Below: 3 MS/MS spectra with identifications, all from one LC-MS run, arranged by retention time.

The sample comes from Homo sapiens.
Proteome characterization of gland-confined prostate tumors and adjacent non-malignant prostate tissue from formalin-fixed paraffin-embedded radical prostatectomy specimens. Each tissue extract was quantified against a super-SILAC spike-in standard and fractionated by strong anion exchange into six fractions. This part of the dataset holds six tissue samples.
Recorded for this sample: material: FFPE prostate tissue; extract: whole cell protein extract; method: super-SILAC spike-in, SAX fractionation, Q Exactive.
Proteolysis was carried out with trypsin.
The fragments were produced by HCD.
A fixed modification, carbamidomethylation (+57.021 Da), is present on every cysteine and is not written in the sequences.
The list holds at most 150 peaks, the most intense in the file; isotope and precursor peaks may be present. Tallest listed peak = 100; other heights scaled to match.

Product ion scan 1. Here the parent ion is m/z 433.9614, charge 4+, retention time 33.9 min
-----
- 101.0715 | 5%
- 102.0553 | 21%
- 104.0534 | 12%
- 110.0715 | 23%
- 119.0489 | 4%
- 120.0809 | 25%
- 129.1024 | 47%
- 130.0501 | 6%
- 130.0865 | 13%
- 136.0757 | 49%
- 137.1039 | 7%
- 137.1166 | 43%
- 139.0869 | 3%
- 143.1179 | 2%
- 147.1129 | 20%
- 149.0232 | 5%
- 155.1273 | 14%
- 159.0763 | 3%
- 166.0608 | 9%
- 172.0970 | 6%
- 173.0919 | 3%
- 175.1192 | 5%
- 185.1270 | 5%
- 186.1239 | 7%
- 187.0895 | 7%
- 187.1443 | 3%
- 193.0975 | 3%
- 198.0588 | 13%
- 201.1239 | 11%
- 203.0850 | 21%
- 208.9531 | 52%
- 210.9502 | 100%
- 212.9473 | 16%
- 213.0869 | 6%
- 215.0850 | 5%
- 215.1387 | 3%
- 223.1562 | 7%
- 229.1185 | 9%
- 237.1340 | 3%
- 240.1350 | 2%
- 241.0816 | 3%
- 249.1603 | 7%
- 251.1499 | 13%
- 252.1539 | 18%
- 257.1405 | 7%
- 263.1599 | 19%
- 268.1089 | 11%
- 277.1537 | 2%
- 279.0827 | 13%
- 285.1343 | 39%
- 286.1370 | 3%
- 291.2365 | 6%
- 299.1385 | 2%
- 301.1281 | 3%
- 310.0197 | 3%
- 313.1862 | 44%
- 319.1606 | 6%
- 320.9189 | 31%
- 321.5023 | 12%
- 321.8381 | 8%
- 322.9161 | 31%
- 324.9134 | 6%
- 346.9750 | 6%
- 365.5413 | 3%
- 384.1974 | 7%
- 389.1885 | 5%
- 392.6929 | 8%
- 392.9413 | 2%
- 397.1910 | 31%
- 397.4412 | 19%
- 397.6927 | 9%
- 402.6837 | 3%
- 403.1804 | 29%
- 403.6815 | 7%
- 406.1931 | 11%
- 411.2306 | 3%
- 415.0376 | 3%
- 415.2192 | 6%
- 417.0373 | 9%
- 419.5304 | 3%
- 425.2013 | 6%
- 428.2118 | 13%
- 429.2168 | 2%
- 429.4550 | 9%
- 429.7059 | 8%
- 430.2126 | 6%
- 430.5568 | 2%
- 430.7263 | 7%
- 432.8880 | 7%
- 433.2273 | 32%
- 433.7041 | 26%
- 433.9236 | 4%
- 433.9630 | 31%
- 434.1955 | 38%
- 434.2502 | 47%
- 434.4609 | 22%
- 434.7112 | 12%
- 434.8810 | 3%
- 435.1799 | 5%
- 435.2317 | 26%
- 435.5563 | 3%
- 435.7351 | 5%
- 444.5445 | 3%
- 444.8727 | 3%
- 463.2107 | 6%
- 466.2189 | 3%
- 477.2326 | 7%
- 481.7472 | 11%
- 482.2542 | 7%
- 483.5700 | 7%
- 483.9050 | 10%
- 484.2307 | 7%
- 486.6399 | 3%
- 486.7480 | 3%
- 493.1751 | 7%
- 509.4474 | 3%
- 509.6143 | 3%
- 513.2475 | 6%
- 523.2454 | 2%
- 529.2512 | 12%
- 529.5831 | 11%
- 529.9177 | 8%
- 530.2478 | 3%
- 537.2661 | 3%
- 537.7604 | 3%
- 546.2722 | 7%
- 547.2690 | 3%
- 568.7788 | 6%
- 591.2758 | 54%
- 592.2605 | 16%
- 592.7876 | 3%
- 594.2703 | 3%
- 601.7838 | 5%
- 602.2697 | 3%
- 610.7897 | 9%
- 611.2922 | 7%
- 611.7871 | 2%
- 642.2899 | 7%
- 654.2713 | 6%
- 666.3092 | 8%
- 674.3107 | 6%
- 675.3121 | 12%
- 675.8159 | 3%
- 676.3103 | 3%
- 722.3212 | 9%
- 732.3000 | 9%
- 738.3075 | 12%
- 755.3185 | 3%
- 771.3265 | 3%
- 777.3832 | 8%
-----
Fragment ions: 129.1024 [y1-H2O], 285.1343 [b2], 397.1910 [y15^4], 120.0809 [Imm-F], 110.0715 [Imm-H], 102.0553 [Imm-E], 147.1129 [y1], 397.4412 [y15^4 M+1], 592.2605 [y6], 130.0865 [y1-NH3], 675.3121 [y13^2], 529.2512 [y15^3], 321.5023 [y10^3], 406.1931 [y4], 529.5831 [y15^3 M+1], 481.7472 [y10^2], 483.9050 [y14^3 M+1], 397.6927 [y15^4 M+2], 610.7897 [y12^2], 429.4550 [parent-H2O^4], 321.8381 [y10^3 M+1], 429.7059 [parent-NH3^4], 529.9177 [y15^3 M+2], 666.3092 [y13-H2O^2], 777.3832 [y8], 477.2326 [y5], 611.2922 [y12^2 M+1], 546.2722 [y11^2], 384.1974 [b3], 257.1405 [a2], 642.2899 [b5], 483.5700 [y14^3], 513.2475 [b4], 319.1606 [y3], 389.1885 [y8^2], 601.7838 [y12-H2O^2], 602.2697 [y12-NH3^2], 537.2661 [y11-H2O^2], 537.7604 [y11-NH3^2], 530.2478 [y15^3 M+3], 675.8159 [y13^2 M+1], 286.1370 [b2 M+1], 419.5304 [b11^3], 771.3265 [b6]
Matches:
- FHVEEEGKGKDASGN(+0.98)K	confident
Elemental formula: C73H113N21O28
Precursor error: +5.8 ppm
Protein's organism: Homo sapiens
Precursor neutral mass: 1731.816 Da

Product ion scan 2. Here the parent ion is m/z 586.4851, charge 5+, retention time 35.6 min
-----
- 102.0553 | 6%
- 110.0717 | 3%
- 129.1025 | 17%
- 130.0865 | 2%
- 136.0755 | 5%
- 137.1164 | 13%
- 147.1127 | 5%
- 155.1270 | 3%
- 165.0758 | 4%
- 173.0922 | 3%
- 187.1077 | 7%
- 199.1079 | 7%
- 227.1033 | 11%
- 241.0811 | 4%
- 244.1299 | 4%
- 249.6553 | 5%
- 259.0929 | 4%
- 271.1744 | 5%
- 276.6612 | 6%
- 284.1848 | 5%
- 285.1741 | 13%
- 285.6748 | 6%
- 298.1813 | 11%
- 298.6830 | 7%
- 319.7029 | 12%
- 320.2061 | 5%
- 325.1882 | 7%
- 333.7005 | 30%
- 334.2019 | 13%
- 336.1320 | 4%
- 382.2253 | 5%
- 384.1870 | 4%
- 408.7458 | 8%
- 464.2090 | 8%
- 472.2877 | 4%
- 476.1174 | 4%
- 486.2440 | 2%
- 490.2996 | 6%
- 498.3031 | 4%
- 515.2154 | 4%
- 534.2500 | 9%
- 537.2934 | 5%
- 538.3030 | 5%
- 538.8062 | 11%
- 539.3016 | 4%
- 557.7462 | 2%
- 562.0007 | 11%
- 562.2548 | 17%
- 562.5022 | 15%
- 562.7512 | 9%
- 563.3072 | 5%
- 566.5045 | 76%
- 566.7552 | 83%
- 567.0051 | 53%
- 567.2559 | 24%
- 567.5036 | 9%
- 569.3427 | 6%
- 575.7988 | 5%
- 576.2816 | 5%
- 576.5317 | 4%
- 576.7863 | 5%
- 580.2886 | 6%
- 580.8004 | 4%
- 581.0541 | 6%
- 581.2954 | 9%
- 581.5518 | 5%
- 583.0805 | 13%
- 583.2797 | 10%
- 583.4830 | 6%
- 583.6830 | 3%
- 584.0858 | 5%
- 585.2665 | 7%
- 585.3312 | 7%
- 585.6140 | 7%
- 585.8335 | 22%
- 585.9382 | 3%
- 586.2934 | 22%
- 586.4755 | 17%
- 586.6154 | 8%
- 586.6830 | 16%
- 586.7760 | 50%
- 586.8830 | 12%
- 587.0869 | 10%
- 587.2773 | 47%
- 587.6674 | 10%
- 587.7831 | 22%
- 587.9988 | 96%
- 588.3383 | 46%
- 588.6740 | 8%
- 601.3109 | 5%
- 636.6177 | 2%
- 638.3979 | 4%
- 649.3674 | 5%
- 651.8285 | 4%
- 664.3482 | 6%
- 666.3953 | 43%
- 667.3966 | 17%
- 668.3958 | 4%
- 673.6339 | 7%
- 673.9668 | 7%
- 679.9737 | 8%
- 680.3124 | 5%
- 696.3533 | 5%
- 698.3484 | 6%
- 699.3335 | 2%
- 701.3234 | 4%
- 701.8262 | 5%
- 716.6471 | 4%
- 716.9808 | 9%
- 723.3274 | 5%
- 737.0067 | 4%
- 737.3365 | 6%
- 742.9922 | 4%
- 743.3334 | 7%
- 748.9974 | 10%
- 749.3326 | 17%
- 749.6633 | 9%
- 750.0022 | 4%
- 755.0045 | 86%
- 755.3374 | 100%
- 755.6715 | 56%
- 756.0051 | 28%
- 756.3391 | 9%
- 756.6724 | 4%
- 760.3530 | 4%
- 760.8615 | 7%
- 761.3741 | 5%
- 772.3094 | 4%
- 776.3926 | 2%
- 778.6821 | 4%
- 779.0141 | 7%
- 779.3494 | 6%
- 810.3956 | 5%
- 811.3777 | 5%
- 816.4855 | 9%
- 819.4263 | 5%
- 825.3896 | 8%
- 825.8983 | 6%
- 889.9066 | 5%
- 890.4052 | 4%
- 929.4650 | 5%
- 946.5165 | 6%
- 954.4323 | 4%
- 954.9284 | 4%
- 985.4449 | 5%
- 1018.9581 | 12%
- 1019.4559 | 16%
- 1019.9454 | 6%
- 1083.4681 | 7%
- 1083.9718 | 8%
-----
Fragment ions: 755.3374 [y19^3 M+1], 755.0045 [y19^3], 755.6715 [y19^3 M+2], 666.3953 [b7], 333.7005 [b7^2], 756.0051 [y19^3 M+3], 667.3966 [b7 M+1], 129.1025 [b2^2], 1019.4559 [b18^2], 583.0805 [parent-NH3^5], 334.2019 [b7^2 M+1], 1018.9581 [y17^2], 298.1813 [b6^2], 583.2797 [parent-NH3^5 M+1], 679.9737 [b18^3], 1083.9718 [y18^2 M+1], 825.3896 [y14^2], 779.0141 [y20^3 M+1], 325.1882 [b7-NH3^2], 298.6830 [b6^2 M+1], 1083.4681 [y18^2], 760.8615 [y13^2], 102.0553 [Imm-E], 490.2996 [y4], 779.3494 [y20^3 M+2], 737.3365 [b20^3 M+1], 583.4830 [parent-NH3^5 M+2], 825.8983 [y14^2 M+1], 649.3674 [b7-NH3], 575.7988 [b11^2], 249.6553 [b5^2], 696.3533 [y12^2], 382.2253 [b8^2], 889.9066 [y15^2], 147.1127 [y1], 680.3124 [b18^3 M+1], 954.4323 [y16^2], 954.9284 [y16^2 M+1], 472.2877 [y4-H2O], 760.3530 [b14-H2O^2], 890.4052 [y15^2 M+1], 778.6821 [y20^3], 668.3958 [b7 M+2], 737.0067 [b20^3], 498.3031 [b5], 638.3979 [a7], 583.6830 [parent-NH3^5 M+3], 130.0865 [y1-NH3], 636.6177 [y16^3]
Matches:
- KKSGPPAPEEEEEEERQSGNTEQKSK	confident
Elemental formula: C119H194N36O50
Precursor error: +5.0 ppm
Protein's organism: Homo sapiens
Precursor neutral mass: 2927.389 Da

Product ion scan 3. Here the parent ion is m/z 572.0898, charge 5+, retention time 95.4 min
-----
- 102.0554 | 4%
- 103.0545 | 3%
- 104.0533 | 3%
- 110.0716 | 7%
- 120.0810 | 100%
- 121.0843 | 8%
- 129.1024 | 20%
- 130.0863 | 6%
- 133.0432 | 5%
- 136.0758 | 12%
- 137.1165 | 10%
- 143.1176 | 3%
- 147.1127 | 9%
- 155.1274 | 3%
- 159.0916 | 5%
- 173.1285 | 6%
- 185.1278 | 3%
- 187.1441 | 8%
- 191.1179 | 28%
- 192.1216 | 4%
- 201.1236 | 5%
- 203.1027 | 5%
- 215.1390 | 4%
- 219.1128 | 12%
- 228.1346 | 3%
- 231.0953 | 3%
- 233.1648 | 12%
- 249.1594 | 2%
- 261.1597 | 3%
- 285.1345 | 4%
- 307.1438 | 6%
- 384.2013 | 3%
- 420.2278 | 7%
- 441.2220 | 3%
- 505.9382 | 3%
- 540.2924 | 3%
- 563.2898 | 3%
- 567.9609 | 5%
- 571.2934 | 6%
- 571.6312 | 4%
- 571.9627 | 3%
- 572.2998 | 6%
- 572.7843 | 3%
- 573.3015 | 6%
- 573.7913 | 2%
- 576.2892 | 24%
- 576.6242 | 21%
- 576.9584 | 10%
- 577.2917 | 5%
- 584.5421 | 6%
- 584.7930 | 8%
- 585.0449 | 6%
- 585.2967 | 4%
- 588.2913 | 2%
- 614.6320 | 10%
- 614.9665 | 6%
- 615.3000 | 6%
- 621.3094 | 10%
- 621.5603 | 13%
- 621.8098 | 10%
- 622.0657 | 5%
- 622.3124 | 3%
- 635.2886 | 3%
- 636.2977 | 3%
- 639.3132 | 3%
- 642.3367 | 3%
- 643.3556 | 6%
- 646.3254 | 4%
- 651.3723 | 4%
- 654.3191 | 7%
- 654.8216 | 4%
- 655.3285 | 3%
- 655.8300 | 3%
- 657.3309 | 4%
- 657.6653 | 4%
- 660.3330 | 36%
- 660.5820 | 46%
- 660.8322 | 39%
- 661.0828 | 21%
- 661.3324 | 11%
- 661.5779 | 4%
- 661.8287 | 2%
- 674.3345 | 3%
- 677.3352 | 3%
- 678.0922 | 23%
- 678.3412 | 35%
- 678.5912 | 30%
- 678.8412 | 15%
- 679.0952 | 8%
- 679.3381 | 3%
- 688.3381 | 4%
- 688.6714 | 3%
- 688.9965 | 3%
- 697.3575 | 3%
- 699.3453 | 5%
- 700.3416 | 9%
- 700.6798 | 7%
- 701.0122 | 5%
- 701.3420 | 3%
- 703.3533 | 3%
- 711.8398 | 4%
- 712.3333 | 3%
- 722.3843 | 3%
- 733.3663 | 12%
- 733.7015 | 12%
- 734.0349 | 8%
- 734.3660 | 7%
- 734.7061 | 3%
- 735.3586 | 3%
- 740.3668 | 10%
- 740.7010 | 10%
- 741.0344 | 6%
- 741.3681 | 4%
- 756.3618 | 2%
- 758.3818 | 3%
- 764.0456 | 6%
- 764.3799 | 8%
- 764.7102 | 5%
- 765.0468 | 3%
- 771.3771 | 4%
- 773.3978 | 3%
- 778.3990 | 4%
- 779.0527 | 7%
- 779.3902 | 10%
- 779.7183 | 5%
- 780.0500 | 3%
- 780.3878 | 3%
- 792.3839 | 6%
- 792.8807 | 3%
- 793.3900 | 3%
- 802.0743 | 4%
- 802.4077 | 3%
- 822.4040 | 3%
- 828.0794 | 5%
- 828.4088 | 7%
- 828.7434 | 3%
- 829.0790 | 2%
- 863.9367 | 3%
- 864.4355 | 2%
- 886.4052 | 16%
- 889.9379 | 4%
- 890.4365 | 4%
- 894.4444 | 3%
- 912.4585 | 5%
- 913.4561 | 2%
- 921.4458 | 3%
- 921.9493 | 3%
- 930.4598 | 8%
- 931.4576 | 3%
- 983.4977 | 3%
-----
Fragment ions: 120.0810 [Imm-F], 191.1179 [a2], 576.2892 [y15^3], 576.6242 [y15^3 M+1], 129.1024 [y1-H2O], 219.1128 [b2], 136.0758 [Imm-Y], 733.3663 [y19^3], 733.7015 [y19^3 M+1], 779.3902 [y20^3 M+1], 614.6320 [y16^3], 576.9584 [y15^3 M+2], 147.1127 [y1], 700.3416 [y18^3], 121.0843 [Imm-F M+1], 734.0349 [y19^3 M+2], 828.4088 [y21^3 M+1], 734.3660 [y19^3 M+3], 110.0716 [Imm-H], 420.2278 [y3], 700.6798 [y18^3 M+1], 779.0527 [y20^3], 614.9665 [y16^3 M+1], 615.3000 [y16^3 M+2], 307.1438 [y2], 130.0863 [y1-NH3], 133.0432 [Imm-C(cam)], 577.2917 [y15^3 M+3], 701.0122 [y18^3 M+2], 828.0794 [y21^3], 779.7183 [y20^3 M+2], 657.3309 [y17^3], 192.1216 [a2 M+1], 102.0554 [Imm-E], 657.6653 [y17^3 M+1], 828.7434 [y21^3 M+2], 780.0500 [y20^3 M+3], 863.9367 [y15^2], 228.1346 [internal AGV], 441.2220 [internal GVFH], 677.3352 [y6], 701.3420 [y18^3 M+3], 921.4458 [y16^2], 384.2013 [internal VFH], 921.9493 [y16^2 M+1], 864.4355 [y15^2 M+1], 829.0790 [y21^3 M+3]
Matches:
- FAGVFHVEKN(+0.98)GRYSISRTEAADLCK	confident
Elemental formula: C125H194N36O39S
Precursor error: +3.6 ppm
Protein's organism: Homo sapiens
Precursor neutral mass: 2855.413 Da